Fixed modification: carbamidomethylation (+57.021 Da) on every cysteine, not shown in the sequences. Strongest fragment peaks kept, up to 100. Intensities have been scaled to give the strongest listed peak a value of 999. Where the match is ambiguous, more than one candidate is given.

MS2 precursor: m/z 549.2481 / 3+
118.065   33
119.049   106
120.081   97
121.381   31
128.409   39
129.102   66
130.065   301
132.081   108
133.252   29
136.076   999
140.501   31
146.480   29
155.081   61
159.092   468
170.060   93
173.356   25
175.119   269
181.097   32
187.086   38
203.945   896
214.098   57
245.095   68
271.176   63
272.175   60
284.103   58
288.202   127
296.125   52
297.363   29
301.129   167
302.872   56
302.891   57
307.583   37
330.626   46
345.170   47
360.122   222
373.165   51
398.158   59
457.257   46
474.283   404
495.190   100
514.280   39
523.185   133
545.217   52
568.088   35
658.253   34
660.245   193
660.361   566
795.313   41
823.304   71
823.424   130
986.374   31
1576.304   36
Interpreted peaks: y1 = 175.119, y2 = 288.202, y3 = 474.283, y4 = 660.361, y5 = 823.424, b2 = 301.129, b4 = 545.217, b5 = 660.245, b5^2 = 330.626, b6 = 823.304, b7 = 986.374, y2-17 = 271.176, y3-17 = 457.257, a6 = 795.313, PM[Oxidation] internal = 245.095, WW-28 internal = 345.170, PM[Oxidation]D internal = 360.122, WW internal = 373.165, PM[Oxidation]DY internal = 523.185, immonium Y = 136.076, immonium W = 159.092
Leading candidate: YHPM[Oxidation]DYYWWLR (almost certain)
Mods: oxidation on M4 | Calculated mass: 1644.7184 Da | Error: +2.5 ppm | Backbone bonds with an ion: 8 of 10 | Taxon: Mus musculus | Precursor neutral mass: 1644.722 Da

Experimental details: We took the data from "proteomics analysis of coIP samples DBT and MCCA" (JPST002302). This one is from Mus musculus. The proteins underwent trypsin digestion. Fragmentation: HCD; instrument: Q Exactive.